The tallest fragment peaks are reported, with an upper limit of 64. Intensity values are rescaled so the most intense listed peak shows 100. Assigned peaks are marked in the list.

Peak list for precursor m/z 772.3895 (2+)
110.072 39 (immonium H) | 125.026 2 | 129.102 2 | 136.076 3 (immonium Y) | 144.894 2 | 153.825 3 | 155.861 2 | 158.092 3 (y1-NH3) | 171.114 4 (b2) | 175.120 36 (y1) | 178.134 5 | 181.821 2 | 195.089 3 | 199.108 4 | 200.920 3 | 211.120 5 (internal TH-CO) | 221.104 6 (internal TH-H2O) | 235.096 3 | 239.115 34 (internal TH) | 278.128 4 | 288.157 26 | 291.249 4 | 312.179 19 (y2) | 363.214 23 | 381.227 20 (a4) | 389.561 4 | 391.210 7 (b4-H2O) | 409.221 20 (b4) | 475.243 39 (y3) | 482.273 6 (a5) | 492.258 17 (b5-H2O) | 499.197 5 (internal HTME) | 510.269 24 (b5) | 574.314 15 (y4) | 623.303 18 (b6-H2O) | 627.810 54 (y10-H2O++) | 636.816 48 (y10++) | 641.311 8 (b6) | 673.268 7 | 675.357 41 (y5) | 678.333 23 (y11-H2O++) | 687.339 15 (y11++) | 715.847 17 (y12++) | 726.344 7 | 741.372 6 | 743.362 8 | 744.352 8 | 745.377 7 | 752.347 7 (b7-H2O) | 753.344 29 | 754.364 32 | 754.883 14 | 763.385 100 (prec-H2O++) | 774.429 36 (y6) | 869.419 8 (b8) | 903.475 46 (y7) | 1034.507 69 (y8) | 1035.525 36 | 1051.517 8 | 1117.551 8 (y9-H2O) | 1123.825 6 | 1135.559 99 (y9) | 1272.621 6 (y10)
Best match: LGTHTMEVTVYHR, probability 0.99
Elemental formula: C67H106N20O20S
Calculated mass: 1542.7613 Da
Precursor error: +2.0 ppm
Bonds covered: 12 of 12
Protein match: Melanocyte protein PMEL (PMEL, P40967)
Location: 179-191
Observed mass: 1542.764 Da

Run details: The origin of the sample is Homo sapiens. The data were collected using HCD fragmentation.